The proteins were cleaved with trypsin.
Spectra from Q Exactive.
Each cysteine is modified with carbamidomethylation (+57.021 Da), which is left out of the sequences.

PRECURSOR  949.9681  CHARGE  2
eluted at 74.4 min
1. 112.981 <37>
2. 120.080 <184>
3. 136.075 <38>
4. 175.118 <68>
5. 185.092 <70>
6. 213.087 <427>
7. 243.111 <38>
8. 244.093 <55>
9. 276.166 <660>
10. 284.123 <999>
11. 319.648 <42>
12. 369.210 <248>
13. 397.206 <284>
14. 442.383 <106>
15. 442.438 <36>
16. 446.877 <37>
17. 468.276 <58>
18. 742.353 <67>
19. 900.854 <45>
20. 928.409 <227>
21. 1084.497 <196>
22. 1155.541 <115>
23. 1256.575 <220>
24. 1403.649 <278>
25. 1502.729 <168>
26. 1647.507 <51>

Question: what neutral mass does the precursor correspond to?
1897.922 Da, the result of (m/z minus 1.00728) times 2.

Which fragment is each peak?
175.118,y1
276.166,y2
742.353,y6
928.409,y8
1084.497,y10
1155.541,y11
1256.575,y12
1403.649,y13
1502.729,y14
213.087,b2
284.123,b3
397.206,b4
185.092,a2
369.210,a4
120.080,imm F

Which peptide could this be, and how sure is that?
PDAIVFTAGVGEFGFDTR - secure